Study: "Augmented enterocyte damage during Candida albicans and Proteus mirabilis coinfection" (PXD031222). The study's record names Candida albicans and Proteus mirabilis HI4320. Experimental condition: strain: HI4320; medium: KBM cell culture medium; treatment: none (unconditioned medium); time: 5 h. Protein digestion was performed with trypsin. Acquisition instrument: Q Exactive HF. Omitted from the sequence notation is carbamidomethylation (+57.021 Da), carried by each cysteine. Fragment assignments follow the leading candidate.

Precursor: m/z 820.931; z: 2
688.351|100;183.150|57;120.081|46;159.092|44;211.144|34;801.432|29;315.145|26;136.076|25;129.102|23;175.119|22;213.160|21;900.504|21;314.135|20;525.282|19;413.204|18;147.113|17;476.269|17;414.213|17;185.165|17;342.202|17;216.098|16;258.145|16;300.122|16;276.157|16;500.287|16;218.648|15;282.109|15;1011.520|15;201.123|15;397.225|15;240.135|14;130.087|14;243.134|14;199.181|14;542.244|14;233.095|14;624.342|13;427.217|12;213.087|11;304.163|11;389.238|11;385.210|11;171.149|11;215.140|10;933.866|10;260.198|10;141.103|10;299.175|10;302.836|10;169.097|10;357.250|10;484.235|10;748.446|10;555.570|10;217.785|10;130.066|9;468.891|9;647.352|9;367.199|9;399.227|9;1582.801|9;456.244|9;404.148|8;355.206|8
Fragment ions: {"y1 +K": 147.113, "y2 +E": 276.157, "y3 +I": 389.238, "y4 +S": 476.269, "y6 +PD": 688.351, "y7 +L": 801.432, "y8 +V": 900.504, "b3 +TDP": 314.135, "b4 +L": 427.217, "y1-H2O": 129.102, "y1-NH3": 130.087, "y2-H2O": 258.145, "y9-NH3": 1011.520, "int. PDS-H2O": 282.109, "int. PDS": 300.122, "int. PLW": 397.225, "int. LPDS": 413.204, "int. WQV": 414.213, "int. PLWQ": 525.282, "int. PDSIE": 542.244, "immonium W": 159.092}
Top candidate: TDPLWQVLPDSIEK
Match probability: 99%
Lower-ranked matches: none found
Monoisotopic mass: 1639.8457 Da
Intensity explained: 42%
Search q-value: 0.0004
Source protein: Protease 3 (ptrA, B4F2F8)
Position in protein: 24-37
Observed mass: 1639.847 Da
Residues whose order the peaks leave open: T1-P3, W5-Q6, P9-D10